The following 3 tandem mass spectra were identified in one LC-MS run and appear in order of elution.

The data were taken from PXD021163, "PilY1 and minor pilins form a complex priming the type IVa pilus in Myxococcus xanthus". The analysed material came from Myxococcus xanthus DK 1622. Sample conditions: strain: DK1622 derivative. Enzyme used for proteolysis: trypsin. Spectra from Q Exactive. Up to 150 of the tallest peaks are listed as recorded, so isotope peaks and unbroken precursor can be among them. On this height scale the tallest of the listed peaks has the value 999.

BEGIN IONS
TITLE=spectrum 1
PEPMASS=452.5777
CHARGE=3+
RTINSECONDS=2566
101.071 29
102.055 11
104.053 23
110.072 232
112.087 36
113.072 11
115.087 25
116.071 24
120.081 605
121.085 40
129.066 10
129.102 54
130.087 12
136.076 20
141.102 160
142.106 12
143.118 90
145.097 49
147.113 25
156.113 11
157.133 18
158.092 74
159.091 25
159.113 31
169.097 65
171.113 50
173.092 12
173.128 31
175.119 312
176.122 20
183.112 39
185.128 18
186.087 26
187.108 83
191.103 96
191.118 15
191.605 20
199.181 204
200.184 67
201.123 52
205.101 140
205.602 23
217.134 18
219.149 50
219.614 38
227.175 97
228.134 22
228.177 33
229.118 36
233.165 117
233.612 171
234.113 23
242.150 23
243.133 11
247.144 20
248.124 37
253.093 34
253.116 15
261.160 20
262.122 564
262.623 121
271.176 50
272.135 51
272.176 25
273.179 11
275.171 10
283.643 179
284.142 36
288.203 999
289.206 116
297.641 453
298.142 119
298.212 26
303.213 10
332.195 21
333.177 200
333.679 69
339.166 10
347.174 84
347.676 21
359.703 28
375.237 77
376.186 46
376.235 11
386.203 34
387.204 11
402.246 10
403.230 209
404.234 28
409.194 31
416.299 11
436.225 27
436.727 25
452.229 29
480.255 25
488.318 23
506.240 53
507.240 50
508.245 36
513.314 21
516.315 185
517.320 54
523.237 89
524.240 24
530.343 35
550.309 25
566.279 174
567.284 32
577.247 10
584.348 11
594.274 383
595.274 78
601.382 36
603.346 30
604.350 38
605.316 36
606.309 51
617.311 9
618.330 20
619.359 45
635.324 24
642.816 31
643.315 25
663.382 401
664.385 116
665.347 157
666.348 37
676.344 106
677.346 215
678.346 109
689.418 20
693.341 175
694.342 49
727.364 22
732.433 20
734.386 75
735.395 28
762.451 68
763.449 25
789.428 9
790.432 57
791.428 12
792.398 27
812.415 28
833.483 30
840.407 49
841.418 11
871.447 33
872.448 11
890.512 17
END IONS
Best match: RDHGGAVFIDLR [99%]
Calculated mass: 1354.7106 Da
Fragment assignments: GA-CO internal 101.071, imm. H 110.072, imm. R-NH3 112.087, imm. F 120.081, imm. F iso1 121.085, GA internal 129.066, AV-CO internal 143.118, y1-NH3 158.092, AV internal 171.113, y1 175.119, y1 iso1 176.122, GGA internal 186.087, ID-CO internal 201.123, b3^2 205.101, b3^2 iso1 205.602, VF-CO internal 219.149, GAV internal 228.134, ID internal 229.118, FI-CO internal 233.165, b4^2 233.612, b4^2 iso1 234.113, VF internal 247.144, DH internal 253.093, b5-H2O^2 253.116, FI internal 261.160, b5^2 262.122, b5^2 iso1 262.623, y2-NH3 271.176, b2 272.135, y2 288.203, y2 iso1 289.206, b6^2 297.641, b6^2 iso1 298.142, y5^2 332.195, b7^2 347.174, b7^2 iso1 347.676, FID internal 376.186, y3-NH3 386.203, y3-NH3 iso1 387.204, y3 403.230, y3 iso1 404.234, b3 409.194, y4 516.315, y4 iso1 517.320, b5 523.237, b5 iso1 524.240, a6 566.279, a6 iso1 567.284, b6-NH3 577.247, b6 594.274, b6 iso1 595.274, y5 663.382, y5 iso1 664.385, a7 665.347, a7 iso1 666.348, b7 693.341, b7 iso1 694.342, y6 762.451, y6 iso1 763.449, a8 812.415, y7 833.483, b8 840.407, b8 iso1 841.418, y8 890.512

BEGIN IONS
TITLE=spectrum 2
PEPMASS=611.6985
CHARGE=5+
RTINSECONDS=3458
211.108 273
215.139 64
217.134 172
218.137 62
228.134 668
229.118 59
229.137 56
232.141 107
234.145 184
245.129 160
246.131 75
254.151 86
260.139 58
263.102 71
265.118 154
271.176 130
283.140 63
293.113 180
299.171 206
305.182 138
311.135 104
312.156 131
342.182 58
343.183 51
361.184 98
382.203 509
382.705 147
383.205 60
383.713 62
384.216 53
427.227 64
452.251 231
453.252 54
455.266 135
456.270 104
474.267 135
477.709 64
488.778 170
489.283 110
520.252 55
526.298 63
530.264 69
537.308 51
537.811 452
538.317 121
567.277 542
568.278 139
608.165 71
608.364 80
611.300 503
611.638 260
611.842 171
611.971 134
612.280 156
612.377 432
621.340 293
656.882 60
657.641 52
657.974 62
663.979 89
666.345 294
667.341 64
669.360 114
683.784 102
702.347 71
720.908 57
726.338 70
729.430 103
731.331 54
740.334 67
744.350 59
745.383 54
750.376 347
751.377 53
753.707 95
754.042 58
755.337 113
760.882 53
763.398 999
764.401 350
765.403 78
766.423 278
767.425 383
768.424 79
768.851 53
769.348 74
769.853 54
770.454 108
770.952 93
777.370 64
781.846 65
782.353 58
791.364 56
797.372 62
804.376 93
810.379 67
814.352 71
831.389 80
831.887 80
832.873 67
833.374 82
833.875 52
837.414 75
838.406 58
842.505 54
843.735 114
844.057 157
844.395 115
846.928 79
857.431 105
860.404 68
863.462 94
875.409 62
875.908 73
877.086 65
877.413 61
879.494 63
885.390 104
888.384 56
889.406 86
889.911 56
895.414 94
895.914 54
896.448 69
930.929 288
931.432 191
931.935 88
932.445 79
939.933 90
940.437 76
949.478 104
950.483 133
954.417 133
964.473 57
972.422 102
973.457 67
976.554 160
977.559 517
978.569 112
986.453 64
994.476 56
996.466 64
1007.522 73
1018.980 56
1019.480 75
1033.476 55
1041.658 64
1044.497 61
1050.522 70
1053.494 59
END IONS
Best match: VQAGAVTEAVHHHC[Carbamidomethyl]AEHGLTWPVDFASK [90%]
Calculated mass: 3053.4566 Da
Fragment assignments: b2-NH3 211.108, b2 228.134, b2 iso1 229.137, y2 234.145, a3 271.176, b3 299.171, y3 305.182, PVD internal 312.156, y7^2 382.203, y7^2 iso1 382.705, WPV internal 383.205, b5 427.227, y4 452.251, y4 iso1 453.252, b6 526.298, PVDFA internal 530.264, y5 567.277, y5 iso1 568.278, y6 666.345, y7-H2O 745.383, y7 763.398, y7 iso1 764.401, y7 iso2 765.403, y22^3 843.735, y8 949.478, y17^2 996.466, b20-H2O^2 1044.497, y9 1050.522, b20^2 1053.494

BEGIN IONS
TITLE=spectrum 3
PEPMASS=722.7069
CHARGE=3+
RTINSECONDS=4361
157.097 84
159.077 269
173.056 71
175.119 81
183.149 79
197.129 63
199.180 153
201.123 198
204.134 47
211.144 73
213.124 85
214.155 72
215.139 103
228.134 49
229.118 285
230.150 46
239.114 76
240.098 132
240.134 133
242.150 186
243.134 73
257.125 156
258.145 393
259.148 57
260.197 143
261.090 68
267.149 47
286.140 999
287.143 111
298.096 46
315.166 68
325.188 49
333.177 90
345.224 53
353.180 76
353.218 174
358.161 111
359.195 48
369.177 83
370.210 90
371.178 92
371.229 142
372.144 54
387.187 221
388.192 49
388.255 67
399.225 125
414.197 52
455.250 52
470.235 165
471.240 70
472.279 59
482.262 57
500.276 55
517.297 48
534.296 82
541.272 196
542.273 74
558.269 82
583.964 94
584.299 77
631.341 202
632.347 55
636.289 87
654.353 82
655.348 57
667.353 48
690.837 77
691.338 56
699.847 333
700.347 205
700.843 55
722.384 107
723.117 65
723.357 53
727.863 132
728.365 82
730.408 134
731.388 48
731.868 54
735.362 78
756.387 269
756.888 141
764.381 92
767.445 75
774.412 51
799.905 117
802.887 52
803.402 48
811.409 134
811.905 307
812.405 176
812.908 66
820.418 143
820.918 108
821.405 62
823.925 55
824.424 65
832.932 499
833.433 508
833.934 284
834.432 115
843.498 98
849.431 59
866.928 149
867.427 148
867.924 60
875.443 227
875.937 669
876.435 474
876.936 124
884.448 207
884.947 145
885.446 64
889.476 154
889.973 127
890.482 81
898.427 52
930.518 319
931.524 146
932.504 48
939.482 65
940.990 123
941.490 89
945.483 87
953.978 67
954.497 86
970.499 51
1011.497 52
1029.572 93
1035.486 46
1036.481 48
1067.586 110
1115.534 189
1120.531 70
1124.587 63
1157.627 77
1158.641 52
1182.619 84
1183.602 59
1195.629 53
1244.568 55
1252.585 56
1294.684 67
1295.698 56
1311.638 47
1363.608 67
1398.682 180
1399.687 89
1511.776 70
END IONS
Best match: GDLIQQISEDHSLVNEQIK [99%]
Calculated mass: 2165.0964 Da
Fragment assignments: b2 173.056, IS internal 201.123, IQ-CO internal 214.155, DL internal 229.118, IQ internal 242.150, QQ internal 257.125, a3 258.145, a3 iso1 259.148, y2 260.197, b3 286.140, b3 iso1 287.143, IQQ internal 370.210, y3-NH3 371.229, y3 388.255, b4 399.225, y4-NH3 500.276, y4 517.297, y9^2 534.296, y5 631.341, y5 iso1 632.347, y12-H2O^2 690.837, y12-H2O^2 iso1 691.338, y12^2 699.847, y12^2 iso1 700.347, y12^2 iso2 700.843, y6 730.408, y13^2 756.387, y13^2 iso1 756.888, y14-H2O^2 811.409, y14-NH3^2 811.905, y14-NH3^2 iso1 812.405, y14-NH3^2 iso2 812.908, y14^2 820.418, y14^2 iso1 820.918, y7 843.498, y15-H2O^2 875.443, y15-NH3^2 875.937, y15-NH3^2 iso1 876.435, y15-NH3^2 iso2 876.936, y15^2 884.448, y15^2 iso1 884.947, y15^2 iso2 885.446, y8 930.518, y8 iso1 931.524, y16^2 940.990, y16^2 iso1 941.490, y9 1067.586, y10 1182.619, y12 1398.682, y12 iso1 1399.687, y13 1511.776